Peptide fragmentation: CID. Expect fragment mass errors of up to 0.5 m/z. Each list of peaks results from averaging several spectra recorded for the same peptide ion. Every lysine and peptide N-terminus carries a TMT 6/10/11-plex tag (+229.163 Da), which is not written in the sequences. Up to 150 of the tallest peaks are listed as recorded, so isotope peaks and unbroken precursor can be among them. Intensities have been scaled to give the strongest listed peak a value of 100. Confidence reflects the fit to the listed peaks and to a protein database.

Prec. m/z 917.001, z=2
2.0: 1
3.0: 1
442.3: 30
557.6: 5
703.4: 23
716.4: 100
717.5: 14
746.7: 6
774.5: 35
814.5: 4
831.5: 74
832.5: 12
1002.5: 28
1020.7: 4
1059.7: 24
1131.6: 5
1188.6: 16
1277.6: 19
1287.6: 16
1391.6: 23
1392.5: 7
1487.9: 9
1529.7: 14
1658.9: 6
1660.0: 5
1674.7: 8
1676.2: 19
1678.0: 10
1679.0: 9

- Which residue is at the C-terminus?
  Arginine (R)

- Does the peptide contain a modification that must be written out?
  The answer is no.

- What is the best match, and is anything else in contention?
  1. VLNFAIDDAVLEER, 0.99

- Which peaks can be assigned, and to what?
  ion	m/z
y6	716.4
y7	831.5
b5	774.5
b2	442.3
b7	1002.5
y9	1059.7
b4	703.4
y12	1391.6
y11	1277.6
b9	1188.6
b10	1287.6
y6+i	717.5
b12	1529.7
y7+i	832.5
y13-17	1487.9
y12+i	1392.5
b13	1658.9
a5	746.7
b13+i	1660.0
y7-17	814.5